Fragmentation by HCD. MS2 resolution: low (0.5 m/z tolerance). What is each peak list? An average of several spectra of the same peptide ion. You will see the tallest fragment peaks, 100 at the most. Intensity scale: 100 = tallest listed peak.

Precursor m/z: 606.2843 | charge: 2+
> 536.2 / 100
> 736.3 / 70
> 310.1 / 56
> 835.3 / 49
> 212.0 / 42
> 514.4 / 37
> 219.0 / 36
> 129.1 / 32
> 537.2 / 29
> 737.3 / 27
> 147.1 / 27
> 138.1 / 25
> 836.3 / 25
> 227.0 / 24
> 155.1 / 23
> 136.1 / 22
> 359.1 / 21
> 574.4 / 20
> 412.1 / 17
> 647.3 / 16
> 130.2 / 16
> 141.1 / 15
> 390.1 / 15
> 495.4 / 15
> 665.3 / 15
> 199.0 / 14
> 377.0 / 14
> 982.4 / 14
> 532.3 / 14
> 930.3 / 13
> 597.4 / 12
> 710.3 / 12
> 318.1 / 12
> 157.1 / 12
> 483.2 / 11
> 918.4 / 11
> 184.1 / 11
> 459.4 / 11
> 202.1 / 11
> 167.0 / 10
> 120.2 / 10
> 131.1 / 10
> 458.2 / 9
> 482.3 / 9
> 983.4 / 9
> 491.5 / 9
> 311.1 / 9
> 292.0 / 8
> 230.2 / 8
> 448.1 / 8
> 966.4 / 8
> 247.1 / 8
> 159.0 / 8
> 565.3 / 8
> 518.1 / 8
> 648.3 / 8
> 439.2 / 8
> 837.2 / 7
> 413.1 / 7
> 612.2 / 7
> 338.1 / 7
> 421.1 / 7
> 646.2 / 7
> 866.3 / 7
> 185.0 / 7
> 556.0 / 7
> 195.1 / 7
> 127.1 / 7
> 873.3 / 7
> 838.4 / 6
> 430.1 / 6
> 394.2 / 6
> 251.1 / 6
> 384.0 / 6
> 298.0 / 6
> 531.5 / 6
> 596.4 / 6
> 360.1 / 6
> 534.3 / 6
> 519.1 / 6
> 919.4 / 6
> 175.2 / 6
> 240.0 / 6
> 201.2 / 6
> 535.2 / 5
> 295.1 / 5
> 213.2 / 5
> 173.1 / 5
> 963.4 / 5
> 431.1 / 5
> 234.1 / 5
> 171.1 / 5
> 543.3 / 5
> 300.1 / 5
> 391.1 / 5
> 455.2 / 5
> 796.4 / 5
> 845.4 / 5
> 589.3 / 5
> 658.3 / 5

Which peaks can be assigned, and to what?
y1+ = 147.1; y2+ = 310.1; y3+ = 439.2; y4+ = 536.2; y5+ = 665.3; y6+ = 736.3; y7+ = 835.3; y8+ = 982.4; b2+ = 159.0; b3+ = 230.2; b4+ = 377.0; y1-H2O+ = 129.1; y2-H2O+ = 292.0; y5-H2O+ = 647.3; b2-H2O+ = 141.1; b3-H2O+ = 212.0; b4-H2O+ = 359.1; b5-H2O+ = 458.2; b7-H2O+ = 658.3; a3+ = 202.1; p-H2O++ = 597.4; Y immonium = 136.1; b4-H2O+ iso1 = 360.1; y4+ iso1 = 537.2; y6+ iso1 = 737.3; y7+ iso1 = 836.3; y8+ iso1 = 983.4

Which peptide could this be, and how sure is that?
GTAM(ox)VAEPEYK
Estimated probability: 99%

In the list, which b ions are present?
b2, b3 and b4.

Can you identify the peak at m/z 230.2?
m/z 230.2 is b3+: the first 3 residues (GTA), charge 1+.

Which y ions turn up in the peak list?
y1, y2, y3, y4, y5, y6, y7 and y8.